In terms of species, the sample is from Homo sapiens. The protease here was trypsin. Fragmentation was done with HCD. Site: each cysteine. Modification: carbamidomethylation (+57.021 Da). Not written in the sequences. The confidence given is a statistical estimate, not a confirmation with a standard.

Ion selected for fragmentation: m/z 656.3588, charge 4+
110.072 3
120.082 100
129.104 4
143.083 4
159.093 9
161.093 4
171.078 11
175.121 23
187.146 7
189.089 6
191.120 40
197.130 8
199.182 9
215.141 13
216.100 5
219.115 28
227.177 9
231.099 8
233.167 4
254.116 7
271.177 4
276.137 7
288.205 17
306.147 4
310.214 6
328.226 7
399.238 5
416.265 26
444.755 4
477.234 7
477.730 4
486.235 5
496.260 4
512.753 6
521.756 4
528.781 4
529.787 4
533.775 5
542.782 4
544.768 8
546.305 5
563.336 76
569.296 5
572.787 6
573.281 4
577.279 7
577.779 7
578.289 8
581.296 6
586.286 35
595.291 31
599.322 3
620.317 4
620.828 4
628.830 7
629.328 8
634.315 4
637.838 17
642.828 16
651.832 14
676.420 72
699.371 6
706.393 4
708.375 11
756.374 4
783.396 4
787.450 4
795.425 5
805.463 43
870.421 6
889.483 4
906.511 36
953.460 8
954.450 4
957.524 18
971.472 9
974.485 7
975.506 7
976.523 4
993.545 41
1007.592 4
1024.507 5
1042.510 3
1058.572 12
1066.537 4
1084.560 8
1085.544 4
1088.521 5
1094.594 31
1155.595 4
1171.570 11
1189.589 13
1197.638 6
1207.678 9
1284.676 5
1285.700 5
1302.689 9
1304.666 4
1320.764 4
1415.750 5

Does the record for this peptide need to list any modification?
Yes. What should be reported: oxidation on M5.

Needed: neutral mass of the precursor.
It is 2621.406 Da, since (m/z − 1.00728) × 4 gives that value.

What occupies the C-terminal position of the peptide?
Arginine, written R.

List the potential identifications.
FASTM[Oxidation]VHALNTILLTSTELFQLR (99%)

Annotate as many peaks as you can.
175.121: y1 | 288.205: y2 | 416.265: y3 | 563.336: y4 | 676.420: y5 | 805.463: y6 | 906.511: y7 | 993.545: y8 | 1094.594: y9 | 1207.678: y10 | 1320.764: y11 | 219.115: b2 | 306.147: b3 | 974.485: b9 | 1088.521: b10 | 544.768: b10^2+ | 595.291: b11^2+ | 651.832: b12^2+ | 1415.750: b13 | 708.375: b13^2+ | 271.177: y2-NH3 | 399.238: y3-NH3 | 546.305: y4-NH3 | 787.450: y6-H2O | 889.483: y7-NH3 | 444.755: y7-H2O^2+ | 976.523: y8-NH3 | 1171.570: b11-H2O | 586.286: b11-H2O^2+ | 642.828: b12-H2O^2+ | 699.371: b13-H2O^2+ | 191.120: a2 | 161.093: int ST-CO | 171.078: int ST-H2O | 187.146: int TI-CO | 189.089: int ST | 197.130: int TI-H2O | 199.182: int IL-CO | 215.141: int TI | 216.100: int NT | 227.177: int IL | 231.099: int TE | 276.137: int FQ | 310.214: int TIL-H2O | 328.226: int TIL | 110.072: imm. H | 120.082: imm. F

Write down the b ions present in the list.
b2, b3, b9, b10, b11, b12 and b13.

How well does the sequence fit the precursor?
The calculated m/z comes out at 656.3545, for an error of +6.6 ppm.

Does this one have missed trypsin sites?
None.

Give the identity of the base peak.
m/z 120.082, ion imm. F, the immonium ion of phenylalanine.